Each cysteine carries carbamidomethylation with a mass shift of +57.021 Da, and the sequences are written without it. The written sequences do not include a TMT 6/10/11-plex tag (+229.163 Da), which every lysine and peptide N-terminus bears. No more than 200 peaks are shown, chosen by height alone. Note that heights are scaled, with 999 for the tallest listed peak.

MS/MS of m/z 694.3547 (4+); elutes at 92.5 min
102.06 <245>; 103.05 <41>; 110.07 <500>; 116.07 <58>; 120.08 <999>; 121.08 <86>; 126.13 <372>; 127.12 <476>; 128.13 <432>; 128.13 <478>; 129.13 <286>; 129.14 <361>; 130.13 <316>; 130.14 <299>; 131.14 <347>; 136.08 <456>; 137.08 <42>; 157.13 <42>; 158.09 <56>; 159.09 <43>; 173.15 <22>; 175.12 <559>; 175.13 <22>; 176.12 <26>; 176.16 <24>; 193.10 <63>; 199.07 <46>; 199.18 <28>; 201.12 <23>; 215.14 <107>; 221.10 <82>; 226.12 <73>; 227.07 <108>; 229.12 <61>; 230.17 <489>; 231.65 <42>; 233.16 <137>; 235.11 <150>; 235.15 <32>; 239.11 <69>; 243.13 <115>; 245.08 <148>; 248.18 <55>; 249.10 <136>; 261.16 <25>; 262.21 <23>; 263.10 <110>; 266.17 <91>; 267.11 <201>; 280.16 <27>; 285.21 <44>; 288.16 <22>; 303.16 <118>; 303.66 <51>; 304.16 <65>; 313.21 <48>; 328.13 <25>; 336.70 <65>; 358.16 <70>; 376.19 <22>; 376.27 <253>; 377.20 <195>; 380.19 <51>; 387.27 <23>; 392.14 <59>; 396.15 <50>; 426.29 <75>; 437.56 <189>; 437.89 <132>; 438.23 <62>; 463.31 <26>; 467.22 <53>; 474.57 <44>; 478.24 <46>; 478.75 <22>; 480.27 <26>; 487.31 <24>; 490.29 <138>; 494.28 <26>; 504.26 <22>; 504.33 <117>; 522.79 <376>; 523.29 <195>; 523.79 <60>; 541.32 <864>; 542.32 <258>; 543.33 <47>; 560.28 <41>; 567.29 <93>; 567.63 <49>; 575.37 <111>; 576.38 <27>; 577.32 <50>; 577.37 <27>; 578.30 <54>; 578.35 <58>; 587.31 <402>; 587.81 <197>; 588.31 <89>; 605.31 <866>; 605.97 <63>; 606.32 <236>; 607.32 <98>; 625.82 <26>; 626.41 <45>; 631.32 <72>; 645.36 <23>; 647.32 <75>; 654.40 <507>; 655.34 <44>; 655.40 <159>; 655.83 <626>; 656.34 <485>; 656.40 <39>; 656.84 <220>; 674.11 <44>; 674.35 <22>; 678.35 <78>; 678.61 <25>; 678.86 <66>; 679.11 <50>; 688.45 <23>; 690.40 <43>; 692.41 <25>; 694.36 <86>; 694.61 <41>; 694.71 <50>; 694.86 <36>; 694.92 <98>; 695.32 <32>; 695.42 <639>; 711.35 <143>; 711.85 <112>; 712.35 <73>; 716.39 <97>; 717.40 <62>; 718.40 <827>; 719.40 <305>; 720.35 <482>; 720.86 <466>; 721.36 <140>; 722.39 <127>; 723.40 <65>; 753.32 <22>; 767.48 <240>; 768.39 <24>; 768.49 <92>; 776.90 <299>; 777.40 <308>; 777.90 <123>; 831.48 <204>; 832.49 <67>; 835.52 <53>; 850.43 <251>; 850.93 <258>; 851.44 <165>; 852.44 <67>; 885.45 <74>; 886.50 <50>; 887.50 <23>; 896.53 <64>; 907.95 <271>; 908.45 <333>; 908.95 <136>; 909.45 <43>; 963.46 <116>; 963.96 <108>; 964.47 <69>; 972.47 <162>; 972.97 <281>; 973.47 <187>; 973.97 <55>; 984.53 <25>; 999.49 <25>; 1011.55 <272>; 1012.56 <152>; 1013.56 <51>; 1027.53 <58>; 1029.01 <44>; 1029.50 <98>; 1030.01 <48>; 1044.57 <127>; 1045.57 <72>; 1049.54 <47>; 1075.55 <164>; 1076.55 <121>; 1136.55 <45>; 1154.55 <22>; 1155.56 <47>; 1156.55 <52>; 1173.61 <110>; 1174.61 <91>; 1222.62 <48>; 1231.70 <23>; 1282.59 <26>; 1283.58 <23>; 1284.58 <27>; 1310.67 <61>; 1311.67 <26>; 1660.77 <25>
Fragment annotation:
y1+	175.12
y3+	467.22
y5++	494.28
y6+	1044.57
y6++	522.79
y7+	1173.61
y7++	587.31
y8+	1310.67
y8++	655.83
y8+++	437.56
y9++	720.35
y10++	776.90
y11++	850.43
y11+++	567.29
y12++	907.95
y13++	972.47
y14++	1029.01
b1+	377.20
b2+	490.29
b3+	605.31
b4+	718.40
b5+	831.48
b7+	1075.55
b8+	1222.62
y1-NH3+	158.09
y6-NH3+	1027.53
y7-H2O++	578.30
y8-NH3++	647.32
y9-H2O++	711.35
y10-NH3++	768.39
y13-H2O++	963.46
b2-CH4SO+	426.29
b3-CH4SO+	541.32
b4-CH4SO+	654.40
b5-CH4SO+	767.48
b6-CH4SO+	896.53
b7-CH4SO+	1011.55
a3+	577.32
a4+	690.40
parent-CH4SO++++	678.35
parent++++	694.36
internal LD-CO	201.12
internal LE-CO	215.14
internal ED-H2O	227.07
internal LD	229.12
internal FL-CO	233.16
internal DF-CO	235.11
internal EH-CO	239.11
internal LE	243.13
internal ED	245.08
internal EH-H2O	249.10
internal FL	261.16
internal DF	263.10
internal EH	267.11
internal LED	358.16
internal DFL	376.19
internal LEH	380.19
internal EDF	392.14
internal EHE	396.15
internal GYK	578.35
immonium E	102.06
immonium H	110.07
immonium F	120.08
immonium Y	136.08
intact tag	230.17
reporter ion	126.13
reporter ion	127.12
reporter ion	128.13
reporter ion	128.13
reporter ion	129.13
reporter ion	129.14
reporter ion	130.13
reporter ion	130.14
reporter ion	131.14
immonium F 13C	121.08
immonium Y 13C	137.08
y1+ 13C	176.12
y8+++ 13C	437.89
y8+++ 13C2	438.23
y6++ 13C	523.29
y6++ 13C2	523.79
b3-CH4SO+ 13C	542.32
b3-CH4SO+ 13C2	543.33
y11+++ 13C	567.63
y7++ 13C	587.81
y7++ 13C2	588.31
b3+ 13C	606.32
b3+ 13C2	607.32
b4-CH4SO+ 13C	655.40
y8++ 13C	656.34
y8++ 13C2	656.84
parent-CH4SO++++ 13C	678.61
parent-CH4SO++++ 13C2	678.86
parent-CH4SO++++ 13C3	679.11
parent++++ 13C	694.61
parent++++ 13C2	694.86
y9-H2O++ 13C	711.85
y9-H2O++ 13C2	712.35
b4+ 13C	719.40
y9++ 13C	720.86
y9++ 13C2	721.36
b5-CH4SO+ 13C	768.49
y10++ 13C	777.40
y10++ 13C2	777.90
b5+ 13C	832.49
y11++ 13C	850.93
y11++ 13C2	851.44
y12++ 13C	908.45
y12++ 13C2	908.95
y12++ 13C3	909.45
y13-H2O++ 13C	963.96
y13-H2O++ 13C2	964.47
y13++ 13C	972.97
y13++ 13C2	973.47
y13++ 13C3	973.97
b7-CH4SO+ 13C	1012.56
b7-CH4SO+ 13C2	1013.56
y14++ 13C	1029.50
y14++ 13C2	1030.01
y6+ 13C	1045.57
b7+ 13C	1076.55
y7+ 13C	1174.61
y8+ 13C	1311.67
Best candidate: M(+15.99)LDLLEDFLEHEGYKYER (99%)
Molecular formula: C120[13C]8H194N26[15N]2O38S | Monoisotopic mass: 2773.4039 Da | Precursor mass error: -5.1 ppm | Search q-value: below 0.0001 | Protein: Chromodomain-helicase-DNA-binding protein 4 (Chd4, Q6PDQ2) | Position in protein: 1071-1088 | Protein's organism: Mus musculus

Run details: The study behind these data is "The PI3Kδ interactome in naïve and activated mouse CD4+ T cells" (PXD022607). Sample organism: Mus musculus. Digest: trypsin. Fragmentation by HCD; spectra measured on Q Exactive Plus.